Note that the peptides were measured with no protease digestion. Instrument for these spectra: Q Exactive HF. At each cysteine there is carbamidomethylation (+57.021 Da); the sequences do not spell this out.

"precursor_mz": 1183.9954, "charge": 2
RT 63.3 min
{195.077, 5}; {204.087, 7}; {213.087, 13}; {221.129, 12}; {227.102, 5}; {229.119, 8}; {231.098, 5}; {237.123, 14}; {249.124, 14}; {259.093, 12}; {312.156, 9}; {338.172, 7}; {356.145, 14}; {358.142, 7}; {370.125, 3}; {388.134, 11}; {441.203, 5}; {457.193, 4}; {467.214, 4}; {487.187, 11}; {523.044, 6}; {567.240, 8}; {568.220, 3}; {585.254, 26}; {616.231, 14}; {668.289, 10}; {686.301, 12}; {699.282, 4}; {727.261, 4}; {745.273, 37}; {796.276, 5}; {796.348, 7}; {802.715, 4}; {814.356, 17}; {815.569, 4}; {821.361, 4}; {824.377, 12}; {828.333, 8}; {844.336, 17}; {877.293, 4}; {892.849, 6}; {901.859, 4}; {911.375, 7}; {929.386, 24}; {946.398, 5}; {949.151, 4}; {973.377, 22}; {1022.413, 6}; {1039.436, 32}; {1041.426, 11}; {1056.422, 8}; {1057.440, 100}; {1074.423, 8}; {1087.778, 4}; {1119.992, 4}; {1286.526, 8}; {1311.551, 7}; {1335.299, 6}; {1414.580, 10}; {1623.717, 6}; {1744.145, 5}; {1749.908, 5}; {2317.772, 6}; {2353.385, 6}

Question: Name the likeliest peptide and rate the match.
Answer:
#1 PEETQTQDQPMEEEEVETFA 99%

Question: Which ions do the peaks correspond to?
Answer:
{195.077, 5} none; {204.087, 7} none; {213.087, 13} int(ET-H2O); {221.129, 12} int(TF-CO); {227.102, 5} b2; {229.119, 8} int(EV); {231.098, 5} int(ET); {237.123, 14} y2; {249.124, 14} int(TF); {259.093, 12} int(EE); {312.156, 9} none; {338.172, 7} y3; {356.145, 14} b3; {358.142, 7} int(PME); {370.125, 3} int(EEE-H2O); {388.134, 11} int(EEE); {441.203, 5} none; {457.193, 4} b4; {467.214, 4} y4; {487.187, 11} int(PMEE); {523.044, 6} none; {567.240, 8} b5-H2O; {568.220, 3} b5-NH3; {585.254, 26} b5; {616.231, 14} int(PMEEE); {668.289, 10} b6-H2O; {686.301, 12} b6; {699.282, 4} none; {727.261, 4} none; {745.273, 37} int(PMEEEE); {796.276, 5} none; {796.348, 7} b7-H2O; {802.715, 4} none; {814.356, 17} b7; {815.569, 4} none; {821.361, 4} none; {824.377, 12} none; {828.333, 8} none; {844.336, 17} none; {877.293, 4} none; {892.849, 6} none; {901.859, 4} none; {911.375, 7} b8-H2O; {929.386, 24} b8; {946.398, 5} none; {949.151, 4} none; {973.377, 22} none; {1022.413, 6} none; {1039.436, 32} b9-H2O; {1041.426, 11} none; {1056.422, 8} none; {1057.440, 100} b9; {1074.423, 8} none; {1087.778, 4} none; {1119.992, 4} none; {1286.526, 8} none; {1311.551, 7} none; {1335.299, 6} none; {1414.580, 10} b12; {1623.717, 6} none; {1744.145, 5} none; {1749.908, 5} none; {2317.772, 6} none; {2353.385, 6} none

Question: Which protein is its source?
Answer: Heat shock protein HSP 90-alpha A2 (HSP90AA2P, Q14568), residues 2 to 21; number of other genes with the same peptide: 1.

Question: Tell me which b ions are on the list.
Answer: b2, b3, b4, b5, b6, b7, b8, b9 and b12.

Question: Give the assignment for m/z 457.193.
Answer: m/z 457.193 is labelled b4, which refers to the first 4 residues (PEET), charge 1+.